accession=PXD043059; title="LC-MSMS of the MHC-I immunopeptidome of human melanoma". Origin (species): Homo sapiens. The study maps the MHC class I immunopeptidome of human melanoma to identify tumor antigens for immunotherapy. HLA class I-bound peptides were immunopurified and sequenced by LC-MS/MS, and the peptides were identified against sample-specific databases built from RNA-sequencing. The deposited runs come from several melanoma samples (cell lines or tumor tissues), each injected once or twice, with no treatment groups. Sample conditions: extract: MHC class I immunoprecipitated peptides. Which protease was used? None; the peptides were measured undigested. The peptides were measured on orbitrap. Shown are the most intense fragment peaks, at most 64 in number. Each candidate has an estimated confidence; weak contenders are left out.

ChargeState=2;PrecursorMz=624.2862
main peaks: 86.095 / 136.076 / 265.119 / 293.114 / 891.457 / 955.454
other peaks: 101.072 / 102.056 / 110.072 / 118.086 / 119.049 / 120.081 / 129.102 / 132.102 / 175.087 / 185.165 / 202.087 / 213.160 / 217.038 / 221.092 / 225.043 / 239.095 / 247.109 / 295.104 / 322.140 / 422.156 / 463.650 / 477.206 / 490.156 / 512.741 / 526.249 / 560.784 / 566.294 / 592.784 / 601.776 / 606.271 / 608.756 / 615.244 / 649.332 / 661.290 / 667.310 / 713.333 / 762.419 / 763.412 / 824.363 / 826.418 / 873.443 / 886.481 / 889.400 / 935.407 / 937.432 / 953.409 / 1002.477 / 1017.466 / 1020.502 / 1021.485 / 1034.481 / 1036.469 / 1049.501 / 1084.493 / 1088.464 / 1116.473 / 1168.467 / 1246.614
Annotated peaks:
y1: 132.102
y4: 566.294
y5: 713.333
y6: 826.418
y7: 955.454
y8: 1084.493
b2: 293.114
b3: 422.156
b7: 953.409
b7^2: 477.206
b8: 1116.473
y5-CH4SO: 649.332
y6-CH4SO: 762.419
y7-CH4SO: 891.457
y7-H2O: 937.432
y8-CH4SO: 1020.502
b7-H2O: 935.407
a2: 265.119
immonium L/I: 86.095
immonium E: 102.056
immonium Y: 136.076
Best hit: YEEIM(ox)RDYI (0.99)
Molecular formula: C55H82N12O19S | Calculated mass: 1246.5540 Da | Mass error: +3.1 ppm | Explained intensity: 67% | Protein: Nucleolar transcription factor 1 (UBTF, P17480) | Taxon: Homo sapiens | Neutral mass: 1246.558 Da